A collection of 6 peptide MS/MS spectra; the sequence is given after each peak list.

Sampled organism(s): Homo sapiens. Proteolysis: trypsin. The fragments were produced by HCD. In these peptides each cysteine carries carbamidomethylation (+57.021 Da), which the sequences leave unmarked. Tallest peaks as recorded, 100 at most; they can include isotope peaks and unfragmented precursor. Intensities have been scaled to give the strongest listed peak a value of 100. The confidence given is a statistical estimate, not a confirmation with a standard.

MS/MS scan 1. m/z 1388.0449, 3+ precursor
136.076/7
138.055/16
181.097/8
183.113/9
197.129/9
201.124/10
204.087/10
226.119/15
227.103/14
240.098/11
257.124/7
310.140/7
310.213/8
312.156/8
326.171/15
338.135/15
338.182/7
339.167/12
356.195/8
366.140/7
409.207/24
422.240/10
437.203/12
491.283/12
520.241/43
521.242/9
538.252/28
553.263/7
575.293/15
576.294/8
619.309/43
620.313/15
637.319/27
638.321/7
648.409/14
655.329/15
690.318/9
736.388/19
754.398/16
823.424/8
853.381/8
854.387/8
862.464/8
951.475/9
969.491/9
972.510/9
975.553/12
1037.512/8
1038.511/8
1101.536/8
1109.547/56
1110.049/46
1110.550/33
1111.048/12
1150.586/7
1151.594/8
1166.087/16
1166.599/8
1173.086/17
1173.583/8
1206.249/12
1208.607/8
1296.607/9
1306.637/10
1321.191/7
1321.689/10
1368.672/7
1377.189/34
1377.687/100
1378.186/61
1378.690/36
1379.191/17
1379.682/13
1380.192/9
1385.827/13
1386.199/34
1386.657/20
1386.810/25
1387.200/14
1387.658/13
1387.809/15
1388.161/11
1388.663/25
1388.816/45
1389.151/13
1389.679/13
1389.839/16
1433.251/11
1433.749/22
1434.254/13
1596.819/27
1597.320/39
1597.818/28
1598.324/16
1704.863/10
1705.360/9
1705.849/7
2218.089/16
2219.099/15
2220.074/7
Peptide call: EPEVTVVSQPTEPQPVLIPSININSDSGENKEEIGSLSK at M+1
Estimated confidence: 90%
Intensity explained: 48%
Bonds covered: 9 of 38
Taxon: Homo sapiens
Precursor neutral mass: 4161.113 Da (M+1 peak)
Peak annotations:
* 183.11 = int. VT-H2O
* 197.13 = int. PV
* 201.12 = int. VT
* 226.12 = int. QP
* 227.10 = b_2
* 310.21 = int. PVL
* 326.17 = int. PEV
* 338.14 = b_3-H2O
* 422.24 = int. PQPV
* 437.20 = b_4-H2O
* 491.28 = y_5
* 538.25 = b_5-H2O
* 553.26 = int. PTEPQ
* 637.32 = b_6-H2O
* 638.32 = b_6-H2O iso1
* 648.41 = int. PQPVLI
* 655.33 = b_6
* 736.39 = b_7-H2O
* 754.40 = b_7
* 823.42 = b_8-H2O
* 951.48 = b_9-H2O
* 969.49 = b_9
* 1109.55 = y_21^2
* 1110.05 = y_21^2 iso1
* 1110.55 = y_21^2 iso2
* 1111.05 = y_21^2 iso3
* 1166.09 = y_22^2
* 1166.60 = y_22^2 iso1
* 1377.69 = y_13
* 1378.69 = y_13 iso1
* 1379.68 = y_13 iso2
* 1433.25 = y_27^2
* 1433.75 = y_27^2 iso1
* 1434.25 = y_27^2 iso2
* 1596.82 = y_30^2
* 1597.32 = y_30^2 iso1
* 1597.82 = y_30^2 iso2
* 1598.32 = y_30^2 iso3
* 2218.09 = y_21
* 2219.10 = y_21 iso1

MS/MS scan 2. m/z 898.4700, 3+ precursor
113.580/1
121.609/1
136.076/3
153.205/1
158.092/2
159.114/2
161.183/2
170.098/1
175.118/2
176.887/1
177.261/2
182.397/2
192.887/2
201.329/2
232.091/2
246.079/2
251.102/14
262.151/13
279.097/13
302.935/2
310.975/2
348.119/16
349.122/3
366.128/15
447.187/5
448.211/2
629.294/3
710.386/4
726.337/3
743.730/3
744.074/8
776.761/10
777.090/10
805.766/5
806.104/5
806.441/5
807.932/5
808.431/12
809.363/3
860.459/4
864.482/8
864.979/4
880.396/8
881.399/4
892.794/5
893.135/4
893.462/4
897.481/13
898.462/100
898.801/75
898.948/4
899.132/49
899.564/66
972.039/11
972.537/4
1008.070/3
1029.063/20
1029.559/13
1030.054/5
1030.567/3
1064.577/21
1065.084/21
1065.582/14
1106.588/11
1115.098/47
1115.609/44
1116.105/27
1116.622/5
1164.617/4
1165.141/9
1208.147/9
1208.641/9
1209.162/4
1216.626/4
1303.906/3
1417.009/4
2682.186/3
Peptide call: DYSVTANSKIVVVTAGVRQQEGESR
Estimated confidence: 99%
Intensity explained: 76%
Bonds covered: 11 of 24
Taxon: Homo sapiens
Precursor neutral mass: 2692.388 Da
Peak annotations:
* 136.08 = imm Y
* 158.09 = y_1-NH3
* 175.12 = y_1
* 251.10 = a_2
* 262.15 = y_2
* 279.10 = b_2
* 348.12 = b_3-H2O
* 349.12 = b_3-H2O iso1
* 366.13 = b_3
* 447.19 = b_4-H2O
* 448.21 = y_4
* 776.76 = y_22^3
* 777.09 = y_22^3 iso1
* 805.77 = y_23^3
* 806.10 = y_23^3 iso1
* 806.44 = y_23^3 iso2
* 807.93 = y_15^2
* 864.48 = y_16^2
* 864.98 = y_16^2 iso1
* 892.79 = parent-NH3^3
* 893.14 = parent-NH3^3 iso1
* 893.46 = parent-NH3^3 iso2
* 898.46 = parent^3
* 898.80 = parent^3 iso1
* 899.13 = parent^3 iso2
* 972.04 = y_18^2
* 972.54 = y_18^2 iso1
* 1029.06 = y_19^2
* 1029.56 = y_19^2 iso1
* 1030.05 = y_19^2 iso2
* 1064.58 = y_20^2
* 1065.08 = y_20^2 iso1
* 1065.58 = y_20^2 iso2
* 1106.59 = y_21-NH3^2
* 1115.10 = y_21^2
* 1115.61 = y_21^2 iso1
* 1116.11 = y_21^2 iso2
* 1164.62 = y_22^2
* 1208.15 = y_23^2
* 1208.64 = y_23^2 iso1

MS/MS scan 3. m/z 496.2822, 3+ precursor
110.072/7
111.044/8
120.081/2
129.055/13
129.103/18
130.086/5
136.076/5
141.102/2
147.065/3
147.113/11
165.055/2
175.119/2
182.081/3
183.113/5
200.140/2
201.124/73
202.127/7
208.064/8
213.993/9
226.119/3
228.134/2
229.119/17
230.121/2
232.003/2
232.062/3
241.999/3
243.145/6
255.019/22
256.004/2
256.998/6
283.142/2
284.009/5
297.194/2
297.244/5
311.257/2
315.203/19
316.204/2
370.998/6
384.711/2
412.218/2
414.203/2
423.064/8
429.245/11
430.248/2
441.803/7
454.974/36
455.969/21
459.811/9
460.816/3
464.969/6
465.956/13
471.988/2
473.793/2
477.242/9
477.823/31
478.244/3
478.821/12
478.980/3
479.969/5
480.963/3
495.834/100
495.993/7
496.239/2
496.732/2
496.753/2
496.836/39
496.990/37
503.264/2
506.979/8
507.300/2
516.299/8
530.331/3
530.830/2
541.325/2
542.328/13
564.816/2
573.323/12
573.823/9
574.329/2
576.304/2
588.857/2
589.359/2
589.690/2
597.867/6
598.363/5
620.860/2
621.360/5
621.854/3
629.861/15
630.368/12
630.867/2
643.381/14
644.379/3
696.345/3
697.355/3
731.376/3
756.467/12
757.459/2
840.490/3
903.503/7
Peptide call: DLINKM[Oxidation]LTINPAK
Estimated confidence: 99%
Intensity explained: 37%
Bonds covered: 10 of 12
Taxon: Homo sapiens
Precursor neutral mass: 1485.825 Da
Peak annotations:
* 129.10 = y_1-H2O
* 130.09 = y_1-NH3
* 147.11 = y_1
* 200.14 = y_2-H2O
* 201.12 = a_2
* 202.13 = a_2 iso1
* 229.12 = b_2
* 230.12 = b_2 iso1
* 283.14 = int. NPA
* 297.19 = y_3-H2O
* 315.20 = y_3
* 316.20 = y_3 iso1
* 412.22 = y_4-NH3
* 429.25 = y_4
* 430.25 = y_4 iso1
* 503.26 = int. INKM[Oxidation]
* 507.30 = y_9-H2O^2
* 516.30 = y_9^2
* 541.33 = y_10-CH4SO^2
* 542.33 = y_5
* 564.82 = y_10-NH3^2
* 573.32 = y_10^2
* 573.82 = y_10^2 iso1
* 574.33 = y_10^2 iso2
* 597.87 = y_11-CH4SO^2
* 598.36 = y_11-CH4SO^2 iso1
* 620.86 = y_11-H2O^2
* 621.36 = y_11-NH3^2
* 629.86 = y_11^2
* 630.37 = y_11^2 iso1
* 630.87 = y_11^2 iso2
* 643.38 = y_6
* 644.38 = y_6 iso1
* 731.38 = b_6
* 756.47 = y_7
* 903.50 = y_8

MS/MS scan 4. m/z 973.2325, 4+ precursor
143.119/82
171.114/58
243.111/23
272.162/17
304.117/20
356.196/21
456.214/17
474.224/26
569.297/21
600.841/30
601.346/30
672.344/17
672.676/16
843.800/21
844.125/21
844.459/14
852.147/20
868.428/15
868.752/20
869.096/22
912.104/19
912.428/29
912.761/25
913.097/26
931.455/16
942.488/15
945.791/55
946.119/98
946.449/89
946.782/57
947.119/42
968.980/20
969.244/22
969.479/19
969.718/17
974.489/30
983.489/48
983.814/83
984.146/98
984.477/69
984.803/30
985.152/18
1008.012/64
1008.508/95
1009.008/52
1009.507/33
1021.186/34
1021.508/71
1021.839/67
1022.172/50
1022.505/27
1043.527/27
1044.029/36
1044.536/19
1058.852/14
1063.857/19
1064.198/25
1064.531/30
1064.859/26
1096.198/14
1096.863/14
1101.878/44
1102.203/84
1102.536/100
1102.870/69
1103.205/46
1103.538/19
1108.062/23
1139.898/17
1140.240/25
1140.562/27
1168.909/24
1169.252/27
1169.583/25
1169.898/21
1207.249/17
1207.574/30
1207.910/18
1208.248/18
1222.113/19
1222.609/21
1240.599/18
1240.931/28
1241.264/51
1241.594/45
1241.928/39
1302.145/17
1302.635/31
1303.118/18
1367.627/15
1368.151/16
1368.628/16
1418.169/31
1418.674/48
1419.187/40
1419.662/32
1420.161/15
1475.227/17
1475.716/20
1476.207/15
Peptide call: AVTDSINQLITMCTQQAPGQKECDNALRELETVR
Estimated confidence: 99%
Intensity explained: 56%
Bonds covered: 14 of 33
Taxon: Homo sapiens
Precursor neutral mass: 3888.901 Da
Peak annotations:
* 143.12 = a_2
* 171.11 = b_2
* 243.11 = int. NQ
* 272.16 = b_3
* 304.12 = int. TDS
* 356.20 = int. INQ
* 456.21 = b_5-H2O
* 474.22 = b_5
* 569.30 = b_6-H2O
* 600.84 = y_10^2
* 601.35 = y_10^2 iso1
* 672.34 = y_17^3
* 672.68 = y_17^3 iso1
* 868.43 = y_22^3
* 912.10 = y_23^3
* 942.49 = b_9
* 945.79 = y_24^3
* 946.12 = y_24^3 iso1
* 946.45 = y_24^3 iso2
* 946.78 = y_24^3 iso3
* 968.98 = parent-NH3^4
* 983.49 = y_25^3
* 1008.01 = y_17^2
* 1008.51 = y_17^2 iso1
* 1009.01 = y_17^2 iso2
* 1009.51 = y_17^2 iso3
* 1021.19 = y_26^3
* 1043.53 = y_18^2
* 1044.03 = y_18^2 iso1
* 1044.54 = y_18^2 iso2
* 1063.86 = y_27^3
* 1064.20 = y_27^3 iso1
* 1064.53 = y_27^3 iso2
* 1064.86 = y_27^3 iso3
* 1101.88 = y_28^3
* 1102.20 = y_28^3 iso1
* 1102.54 = y_28^3 iso2
* 1102.87 = y_28^3 iso3
* 1222.11 = y_21^2
* 1222.61 = y_21^2 iso1
* 1240.60 = y_32^3
* 1240.93 = y_32^3 iso1
* 1241.26 = y_32^3 iso2
* 1241.59 = y_32^3 iso3
* 1302.15 = y_22^2
* 1367.63 = y_23^2
* 1418.17 = y_24^2
* 1418.67 = y_24^2 iso1
* 1419.19 = y_24^2 iso2

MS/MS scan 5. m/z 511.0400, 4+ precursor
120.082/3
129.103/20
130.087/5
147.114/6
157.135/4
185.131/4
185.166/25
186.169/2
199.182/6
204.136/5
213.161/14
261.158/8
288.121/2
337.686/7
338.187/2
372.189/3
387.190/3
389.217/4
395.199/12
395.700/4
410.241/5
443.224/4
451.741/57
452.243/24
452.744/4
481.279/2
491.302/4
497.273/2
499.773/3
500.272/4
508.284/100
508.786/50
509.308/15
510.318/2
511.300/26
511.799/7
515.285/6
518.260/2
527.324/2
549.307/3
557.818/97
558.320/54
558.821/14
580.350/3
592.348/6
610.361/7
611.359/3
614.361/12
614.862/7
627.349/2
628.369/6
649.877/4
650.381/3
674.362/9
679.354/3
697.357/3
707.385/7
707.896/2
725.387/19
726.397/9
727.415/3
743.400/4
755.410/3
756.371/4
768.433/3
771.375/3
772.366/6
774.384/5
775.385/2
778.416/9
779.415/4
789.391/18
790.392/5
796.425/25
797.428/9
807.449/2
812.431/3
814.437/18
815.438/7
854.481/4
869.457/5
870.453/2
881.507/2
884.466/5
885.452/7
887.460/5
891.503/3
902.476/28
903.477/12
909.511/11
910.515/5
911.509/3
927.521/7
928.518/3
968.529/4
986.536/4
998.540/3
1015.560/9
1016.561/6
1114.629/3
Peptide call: EGLKVTDAIVLLDREQGGK
Estimated confidence: 99%
Intensity explained: 84%
Bonds covered: 15 of 18
Taxon: Homo sapiens
Precursor neutral mass: 2040.131 Da
Peak annotations:
* 129.10 = y_1-H2O
* 130.09 = y_1-NH3
* 147.11 = y_1
* 157.14 = int. AI-CO
* 185.13 = int. AI
* 185.17 = int. IV-CO
* 186.17 = int. IV-CO iso1
* 204.14 = y_2
* 213.16 = int. IV
* 261.16 = y_3
* 288.12 = int. TDA
* 337.69 = y_6^2
* 338.19 = y_6^2 iso1
* 372.19 = y_4-NH3
* 387.19 = int. VTDA
* 389.22 = y_4
* 395.20 = y_7^2
* 395.70 = y_7^2 iso1
* 410.24 = b_4-H2O
* 443.22 = y_8-NH3^2
* 451.74 = y_8^2
* 452.24 = y_8^2 iso1
* 452.74 = y_8^2 iso2
* 499.77 = y_9-NH3^2
* 500.27 = y_9-NH3^2 iso1
* 508.28 = y_9^2
* 508.79 = y_9^2 iso1
* 509.31 = b_5-H2O
* 518.26 = y_5
* 527.32 = b_5
* 549.31 = y_10-NH3^2
* 557.82 = y_10^2
* 558.32 = y_10^2 iso1
* 558.82 = y_10^2 iso2
* 610.36 = b_6-H2O
* 611.36 = b_6-H2O iso1
* 614.36 = y_11^2
* 614.86 = y_11^2 iso1
* 628.37 = b_6
* 649.88 = y_12^2
* 650.38 = y_12^2 iso1
* 674.36 = y_6
* 725.39 = b_7-H2O
* 726.40 = b_7-H2O iso1
* 743.40 = b_7
* 771.38 = y_7-H2O
* 772.37 = y_7-NH3
* 789.39 = y_7
* 790.39 = y_7 iso1
* 796.43 = b_8-H2O
* 797.43 = b_8-H2O iso1
* 807.45 = y_15^2
* 814.44 = b_8
* 815.44 = b_8 iso1
* 884.47 = y_8-H2O
* 885.45 = y_8-NH3
* 902.48 = y_8
* 903.48 = y_8 iso1
* 909.51 = b_9-H2O
* 910.52 = b_9-H2O iso1
* 927.52 = b_9
* 928.52 = b_9 iso1
* 998.54 = y_9-NH3
* 1015.56 = y_9
* 1016.56 = y_9 iso1
* 1114.63 = y_10

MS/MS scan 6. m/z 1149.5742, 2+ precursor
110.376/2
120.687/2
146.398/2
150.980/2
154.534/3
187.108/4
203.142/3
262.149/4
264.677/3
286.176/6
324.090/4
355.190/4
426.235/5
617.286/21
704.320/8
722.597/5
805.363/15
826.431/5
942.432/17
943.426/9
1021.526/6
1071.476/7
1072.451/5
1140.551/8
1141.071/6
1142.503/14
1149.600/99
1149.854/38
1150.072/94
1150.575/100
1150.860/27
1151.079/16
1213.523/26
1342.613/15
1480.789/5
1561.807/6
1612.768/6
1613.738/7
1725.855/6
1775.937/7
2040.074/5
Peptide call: SVVASELSALQAAEHTSPEESR
Estimated confidence: 90%
Intensity explained: 25%
Bonds covered: 12 of 21
Taxon: Homo sapiens
Precursor neutral mass: 2297.134 Da
Peak annotations:
* 187.11 = b_2
* 262.15 = y_2
* 286.18 = b_3
* 426.24 = b_5-H2O
* 617.29 = y_5
* 704.32 = y_6
* 805.36 = y_7
* 826.43 = b_9-H2O
* 942.43 = y_8
* 1071.48 = y_9
* 1140.55 = parent-H2O^2
* 1141.07 = parent-NH3^2
* 1142.50 = y_10
* 1213.52 = y_11
* 1612.77 = y_15
* 1725.86 = y_16